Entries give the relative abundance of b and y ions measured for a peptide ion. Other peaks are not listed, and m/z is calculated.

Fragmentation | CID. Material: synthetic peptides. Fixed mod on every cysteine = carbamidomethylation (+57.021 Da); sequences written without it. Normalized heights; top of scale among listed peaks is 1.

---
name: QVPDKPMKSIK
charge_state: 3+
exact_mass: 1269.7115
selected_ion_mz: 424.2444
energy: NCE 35
peaks:
- mz: 147.113
  intensity: 0.01
  assignment: "y1"
- mz: 174.118
  intensity: 0.01
  assignment: "y3^2"
- mz: 228.134
  intensity: 0.07
  assignment: "b2"
- mz: 238.166
  intensity: 0.01
  assignment: "y4^2"
- mz: 260.197
  intensity: 0.01
  assignment: "y2"
- mz: 284.658
  intensity: 0.01
  assignment: "b5^2"
- mz: 325.187
  intensity: 0.01
  assignment: "b3"
- mz: 333.184
  intensity: 0.01
  assignment: "b6^2"
- mz: 347.229
  intensity: 0.01
  assignment: "y3"
- mz: 352.212
  intensity: 0.05
  assignment: "y6^2"
- mz: 398.705
  intensity: 0.02
  assignment: "b7^2"
- mz: 416.260
  intensity: 0.32
  assignment: "y7^2"
- mz: 440.214
  intensity: 0.01
  assignment: "b4"
- mz: 473.773
  intensity: 0.03
  assignment: "y8^2"
- mz: 475.324
  intensity: 0.01
  assignment: "y4"
- mz: 506.268
  intensity: 0.01
  assignment: "b9^2"
- mz: 522.299
  intensity: 1.00
  assignment: "y9^2"
- mz: 562.810
  intensity: 0.09
  assignment: "b10^2"
- mz: 568.309
  intensity: 0.01
  assignment: "b5"
- mz: 571.834
  intensity: 0.02
  assignment: "y10^2"
- mz: 606.364
  intensity: 0.01
  assignment: "y5"
- mz: 665.362
  intensity: 0.01
  assignment: "b6"
- mz: 703.417
  intensity: 0.02
  assignment: "y6"
- mz: 796.402
  intensity: 0.01
  assignment: "b7"
- mz: 831.512
  intensity: 0.01
  assignment: "y7"
- mz: 946.539
  intensity: 0.01
  assignment: "y8"

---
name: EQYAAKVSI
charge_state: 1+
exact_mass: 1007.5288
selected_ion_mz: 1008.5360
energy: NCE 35
peaks:
- mz: 318.202
  intensity: 0.01
  assignment: "y3"
- mz: 421.172
  intensity: 0.01
  assignment: "b3"
- mz: 446.297
  intensity: 0.09
  assignment: "y4"
- mz: 492.209
  intensity: 0.03
  assignment: "b4"
- mz: 517.334
  intensity: 0.06
  assignment: "y5"
- mz: 563.246
  intensity: 0.18
  assignment: "b5"
- mz: 588.372
  intensity: 0.04
  assignment: "y6"
- mz: 691.341
  intensity: 0.10
  assignment: "b6"
- mz: 751.435
  intensity: 0.05
  assignment: "y7"
- mz: 790.409
  intensity: 1.00
  assignment: "b7"
- mz: 877.441
  intensity: 0.22
  assignment: "b8"
- mz: 879.493
  intensity: 0.02
  assignment: "y8"

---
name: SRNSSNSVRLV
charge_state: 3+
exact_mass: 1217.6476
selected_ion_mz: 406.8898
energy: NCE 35
peaks:
- mz: 118.086
  intensity: 0.02
  assignment: "y1"
- mz: 194.139
  intensity: 0.01
  assignment: "y3^2"
- mz: 223.111
  intensity: 0.02
  assignment: "b4^2"
- mz: 231.170
  intensity: 0.05
  assignment: "y2"
- mz: 243.674
  intensity: 0.22
  assignment: "y4^2"
- mz: 244.140
  intensity: 0.22
  assignment: "b2"
- mz: 266.627
  intensity: 0.16
  assignment: "b5^2"
- mz: 287.190
  intensity: 0.24
  assignment: "y5^2"
- mz: 323.649
  intensity: 0.32
  assignment: "b6^2"
- mz: 344.211
  intensity: 0.27
  assignment: "y6^2"
- mz: 358.183
  intensity: 0.29
  assignment: "b3"
- mz: 367.165
  intensity: 0.32
  assignment: "b7^2"
- mz: 387.271
  intensity: 0.89
  assignment: "y3"
- mz: 416.699
  intensity: 0.08
  assignment: "b8^2"
- mz: 431.243
  intensity: 0.02
  assignment: "y8^2"
- mz: 445.215
  intensity: 0.12
  assignment: "b4"
- mz: 486.340
  intensity: 1.00
  assignment: "y4"
- mz: 488.265
  intensity: 0.09
  assignment: "y9^2"
- mz: 494.750
  intensity: 0.07
  assignment: "b9^2"
- mz: 532.247
  intensity: 0.42
  assignment: "b5"
- mz: 551.292
  intensity: 0.26
  assignment: "b10^2"
- mz: 566.315
  intensity: 0.01
  assignment: "y10^2"
- mz: 573.372
  intensity: 0.81
  assignment: "y5"
- mz: 646.290
  intensity: 0.20
  assignment: "b6"
- mz: 687.415
  intensity: 0.14
  assignment: "y6"
- mz: 733.322
  intensity: 0.03
  assignment: "b7"
- mz: 861.479
  intensity: 0.01
  assignment: "y8"

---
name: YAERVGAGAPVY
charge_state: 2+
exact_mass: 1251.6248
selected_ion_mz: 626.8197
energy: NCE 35
peaks:
- mz: 182.081
  intensity: 0.02
  assignment: "y1"
- mz: 235.108
  intensity: 0.02
  assignment: "b2"
- mz: 281.150
  intensity: 0.02
  assignment: "y2"
- mz: 364.150
  intensity: 0.02
  assignment: "b3"
- mz: 374.193
  intensity: 0.01
  assignment: "b7^2"
- mz: 378.202
  intensity: 0.66
  assignment: "y3"
- mz: 402.704
  intensity: 0.01
  assignment: "b8^2"
- mz: 438.222
  intensity: 0.03
  assignment: "b9^2"
- mz: 445.248
  intensity: 0.18
  assignment: "y9^2"
- mz: 449.239
  intensity: 0.04
  assignment: "y4"
- mz: 486.749
  intensity: 0.20
  assignment: "b10^2"
- mz: 506.261
  intensity: 0.05
  assignment: "y5"
- mz: 509.769
  intensity: 0.04
  assignment: "y10^2"
- mz: 520.251
  intensity: 0.05
  assignment: "b4"
- mz: 536.283
  intensity: 0.79
  assignment: "b11^2"
- mz: 545.288
  intensity: 0.01
  assignment: "y11^2"
- mz: 577.298
  intensity: 0.05
  assignment: "y6"
- mz: 619.320
  intensity: 0.09
  assignment: "b5"
- mz: 634.320
  intensity: 0.02
  assignment: "y7"
- mz: 676.341
  intensity: 0.05
  assignment: "b6"
- mz: 733.388
  intensity: 0.04
  assignment: "y8"
- mz: 747.378
  intensity: 0.10
  assignment: "b7"
- mz: 804.400
  intensity: 0.05
  assignment: "b8"
- mz: 875.437
  intensity: 1.00
  assignment: "b9"
- mz: 889.489
  intensity: 0.04
  assignment: "y9"
- mz: 972.490
  intensity: 0.01
  assignment: "b10"
- mz: 1018.532
  intensity: 0.03
  assignment: "y10"
- mz: 1071.558
  intensity: 0.07
  assignment: "b11"
- mz: 1089.569
  intensity: 0.01
  assignment: "y11"

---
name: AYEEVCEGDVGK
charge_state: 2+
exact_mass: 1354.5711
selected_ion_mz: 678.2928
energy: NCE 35
peaks:
- mz: 204.134
  intensity: 0.11
  assignment: "y2"
- mz: 235.108
  intensity: 0.13
  assignment: "b2"
- mz: 303.203
  intensity: 0.14
  assignment: "y3"
- mz: 364.150
  intensity: 0.10
  assignment: "b3"
- mz: 418.230
  intensity: 0.10
  assignment: "y4"
- mz: 432.200
  intensity: 0.04
  assignment: "y8^2"
- mz: 475.251
  intensity: 0.36
  assignment: "y5"
- mz: 493.193
  intensity: 0.19
  assignment: "b4"
- mz: 496.721
  intensity: 0.01
  assignment: "y9^2"
- mz: 561.243
  intensity: 0.24
  assignment: "y10^2"
- mz: 592.261
  intensity: 0.42
  assignment: "b5"
- mz: 604.294
  intensity: 0.25
  assignment: "y6"
- mz: 642.774
  intensity: 0.06
  assignment: "y11^2"
- mz: 752.292
  intensity: 0.13
  assignment: "b6"
- mz: 764.324
  intensity: 1.00
  assignment: "y7"
- mz: 863.393
  intensity: 0.43
  assignment: "y8"
- mz: 881.335
  intensity: 0.18
  assignment: "b7"
- mz: 938.356
  intensity: 0.08
  assignment: "b8"
- mz: 992.435
  intensity: 0.38
  assignment: "y9"
- mz: 1053.383
  intensity: 0.15
  assignment: "b9"
- mz: 1121.478
  intensity: 0.35
  assignment: "y10"
- mz: 1152.451
  intensity: 0.34
  assignment: "b10"
- mz: 1209.473
  intensity: 0.05
  assignment: "b11"
- mz: 1284.541
  intensity: 0.01
  assignment: "y11"

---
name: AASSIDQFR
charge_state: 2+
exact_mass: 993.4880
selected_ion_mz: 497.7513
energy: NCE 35
peaks:
- mz: 143.081
  intensity: 0.02
  assignment: "b2"
- mz: 175.119
  intensity: 0.07
  assignment: "y1"
- mz: 230.114
  intensity: 0.08
  assignment: "b3"
- mz: 283.140
  intensity: 0.01
  assignment: "y4^2"
- mz: 317.146
  intensity: 0.04
  assignment: "b4"
- mz: 322.187
  intensity: 0.19
  assignment: "y2"
- mz: 339.682
  intensity: 0.04
  assignment: "y5^2"
- mz: 383.198
  intensity: 0.01
  assignment: "y6^2"
- mz: 426.714
  intensity: 0.99
  assignment: "y7^2"
- mz: 430.230
  intensity: 0.26
  assignment: "b5"
- mz: 450.246
  intensity: 0.13
  assignment: "y3"
- mz: 462.233
  intensity: 0.07
  assignment: "y8^2"
- mz: 545.257
  intensity: 0.07
  assignment: "b6"
- mz: 565.273
  intensity: 1.00
  assignment: "y4"
- mz: 673.315
  intensity: 0.07
  assignment: "b7"
- mz: 678.357
  intensity: 0.33
  assignment: "y5"
- mz: 765.389
  intensity: 0.25
  assignment: "y6"
- mz: 820.384
  intensity: 0.05
  assignment: "b8"
- mz: 852.421
  intensity: 0.45
  assignment: "y7"
- mz: 923.458
  intensity: 0.01
  assignment: "y8"

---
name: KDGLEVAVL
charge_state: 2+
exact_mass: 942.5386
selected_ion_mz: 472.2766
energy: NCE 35
peaks:
- mz: 207.621
  intensity: 0.01
  assignment: "b4^2"
- mz: 231.170
  intensity: 0.35
  assignment: "y2"
- mz: 244.129
  intensity: 0.01
  assignment: "b2"
- mz: 272.142
  intensity: 0.01
  assignment: "b5^2"
- mz: 301.151
  intensity: 0.01
  assignment: "b3"
- mz: 302.207
  intensity: 0.09
  assignment: "y3"
- mz: 321.676
  intensity: 0.01
  assignment: "b6^2"
- mz: 357.195
  intensity: 0.24
  assignment: "b7^2"
- mz: 401.276
  intensity: 0.10
  assignment: "y4"
- mz: 406.729
  intensity: 0.90
  assignment: "b8^2"
- mz: 414.235
  intensity: 0.11
  assignment: "b4"
- mz: 530.318
  intensity: 0.05
  assignment: "y5"
- mz: 543.277
  intensity: 0.12
  assignment: "b5"
- mz: 642.346
  intensity: 0.24
  assignment: "b6"
- mz: 643.403
  intensity: 0.08
  assignment: "y6"
- mz: 700.424
  intensity: 0.03
  assignment: "y7"
- mz: 713.383
  intensity: 0.86
  assignment: "b7"
- mz: 812.451
  intensity: 1.00
  assignment: "b8"
- mz: 815.451
  intensity: 0.01
  assignment: "y8"